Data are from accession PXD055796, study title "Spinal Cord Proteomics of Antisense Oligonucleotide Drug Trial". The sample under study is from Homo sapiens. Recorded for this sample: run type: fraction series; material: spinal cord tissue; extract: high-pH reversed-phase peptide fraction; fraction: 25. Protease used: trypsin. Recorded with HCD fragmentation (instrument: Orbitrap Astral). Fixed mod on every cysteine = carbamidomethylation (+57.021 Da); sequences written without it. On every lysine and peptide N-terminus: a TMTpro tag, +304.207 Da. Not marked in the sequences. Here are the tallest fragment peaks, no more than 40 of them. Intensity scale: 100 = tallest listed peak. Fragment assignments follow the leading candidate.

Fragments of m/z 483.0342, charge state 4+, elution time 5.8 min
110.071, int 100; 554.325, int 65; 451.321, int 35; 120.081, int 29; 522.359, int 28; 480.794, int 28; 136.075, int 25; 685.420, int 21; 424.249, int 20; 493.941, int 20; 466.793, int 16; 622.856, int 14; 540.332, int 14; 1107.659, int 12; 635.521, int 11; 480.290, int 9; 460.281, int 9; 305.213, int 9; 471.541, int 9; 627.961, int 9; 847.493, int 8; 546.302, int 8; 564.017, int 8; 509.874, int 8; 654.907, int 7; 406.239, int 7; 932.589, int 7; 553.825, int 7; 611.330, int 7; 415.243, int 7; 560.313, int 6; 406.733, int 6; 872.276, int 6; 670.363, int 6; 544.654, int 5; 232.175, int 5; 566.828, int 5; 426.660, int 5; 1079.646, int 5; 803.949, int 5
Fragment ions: {"110.071": "imm(H)", "120.081": "imm(F)", "136.075": "imm(Y)", "305.213": "intact tag", "415.243": "b5-H2O++", "424.249": "b5++", "451.321": "y1", "480.794": "b6++", "522.359": "y2", "554.325": "b7++", "622.856": "b8++", "685.420": "y3", "847.493": "b5", "1079.646": "a7", "1107.659": "b7"}
Sequence: RDAISIFHYAK
ID confidence: 99%
Chemical formula: C77[13C]14H143N19[15N]4O22 | Precursor mass error: -2.7 ppm | Backbone bonds with an ion: 6 of 10 | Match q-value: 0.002 | Protein: Myelin protein P0 (MPZ, P25189) | Protein positions: 74-84 | Protein's organism: Homo sapiens | Neutral mass: 1928.108 Da